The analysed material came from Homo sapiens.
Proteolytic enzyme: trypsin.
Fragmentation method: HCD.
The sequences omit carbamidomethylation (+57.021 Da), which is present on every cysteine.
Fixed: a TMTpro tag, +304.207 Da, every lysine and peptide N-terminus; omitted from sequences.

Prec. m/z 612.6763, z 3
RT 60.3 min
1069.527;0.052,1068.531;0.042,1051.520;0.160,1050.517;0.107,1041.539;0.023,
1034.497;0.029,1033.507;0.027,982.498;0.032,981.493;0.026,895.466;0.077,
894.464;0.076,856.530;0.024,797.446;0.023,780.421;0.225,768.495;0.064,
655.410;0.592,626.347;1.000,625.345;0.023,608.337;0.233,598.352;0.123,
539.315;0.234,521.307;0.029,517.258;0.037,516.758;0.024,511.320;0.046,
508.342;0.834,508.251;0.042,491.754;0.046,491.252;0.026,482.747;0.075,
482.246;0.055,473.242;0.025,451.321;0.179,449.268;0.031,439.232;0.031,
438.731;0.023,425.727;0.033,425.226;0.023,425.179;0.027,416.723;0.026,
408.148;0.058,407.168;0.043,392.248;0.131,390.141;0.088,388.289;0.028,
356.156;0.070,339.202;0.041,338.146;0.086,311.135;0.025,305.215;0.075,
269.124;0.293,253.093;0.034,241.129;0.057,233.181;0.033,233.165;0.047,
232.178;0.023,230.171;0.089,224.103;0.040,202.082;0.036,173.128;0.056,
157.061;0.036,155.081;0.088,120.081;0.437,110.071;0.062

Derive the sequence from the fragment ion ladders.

The neutral mass of the precursor (m/z 612.6763, 3+) is 1835.007 Da.

From a start of water plus a proton (19.018), the y ions read from the C-terminal end:
y1 451.321: +432.303 = K(+304.21)
y2 508.342: +57.021 = G
y3 655.410: +147.068 = F
y4 768.495: +113.085 = L/I
From the last y ion to the intact peptide (MH+): 1067.52 = a stretch that the mass alone does not identify

Beginning at a proton (1.007), read the b ions from the N-terminus:
b1 392.248: +391.241 = S with the terminal +304.21
b2 539.315: +147.067 = F
b3 626.347: +87.032 = S
b5 780.421: +154.074 = a gap (could be G + P, in either order)
b6 894.464: +114.043 = N
b7 981.493: +87.029 = S
b8 1068.531: +87.038 = S

Putting the steps together: SFS[gap 154.074]NSSLFGK. This is not a full sequence. Any L could be I.

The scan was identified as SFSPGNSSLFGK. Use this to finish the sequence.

154.074 Da is PG, whose residues add up to 154.074.
Total: 1835.007 Da calculated, 1835.007 Da from the precursor.

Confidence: 0.99
Ions assigned: y1 +K = 451.32; y2 +G = 508.34; y3 +F = 655.41; y4 +L = 768.50; b1 +S = 392.25; b2 +F = 539.32; b3 +S = 626.35; b5 +PG = 780.42; b6 +N = 894.46; b7 +S = 981.49; b8 +S = 1068.53; b2-H2O = 521.31; b3-H2O = 608.34; b8-H2O = 1050.52; a2 = 511.32; a3 = 598.35; int. PG = 155.08; int. NS = 202.08; int. PGN = 269.12; int. SPGN = 356.16; imm F = 120.08; cleaved tag = 305.22; b6 isotope = 895.47; b7 isotope = 982.50; b8 isotope = 1069.53